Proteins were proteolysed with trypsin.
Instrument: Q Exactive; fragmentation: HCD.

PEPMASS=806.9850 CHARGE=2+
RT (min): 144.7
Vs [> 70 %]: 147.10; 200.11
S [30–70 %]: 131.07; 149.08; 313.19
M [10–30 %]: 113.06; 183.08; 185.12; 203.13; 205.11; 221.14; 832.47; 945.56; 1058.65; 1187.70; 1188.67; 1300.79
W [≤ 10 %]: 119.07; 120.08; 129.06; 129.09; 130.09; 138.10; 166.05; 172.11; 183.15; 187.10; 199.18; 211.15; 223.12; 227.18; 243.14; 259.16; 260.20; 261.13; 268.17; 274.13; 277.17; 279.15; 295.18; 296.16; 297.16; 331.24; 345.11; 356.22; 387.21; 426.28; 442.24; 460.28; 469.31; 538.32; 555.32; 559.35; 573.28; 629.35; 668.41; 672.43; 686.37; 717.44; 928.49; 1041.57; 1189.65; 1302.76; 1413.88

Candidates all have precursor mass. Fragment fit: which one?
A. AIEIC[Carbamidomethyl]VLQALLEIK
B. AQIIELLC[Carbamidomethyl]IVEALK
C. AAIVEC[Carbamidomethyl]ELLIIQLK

B

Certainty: firm, 99%
Labelled peaks:
b2: 200.11
b3: 313.19
y10: 1187.70
y7: 832.47
y8: 945.56
b2-NH3: 183.08
y9: 1058.65
y4: 460.28
internal IIE: 356.22
y5: 559.35
b5: 555.32
b4: 426.28
y3: 331.24
b3-H2O: 295.18
y6: 672.43
b6: 668.41
internal LLC[Carbamidomethyl]: 387.21
b3-NH3: 296.16
y1-NH3: 130.09
y2: 260.20
a2: 172.11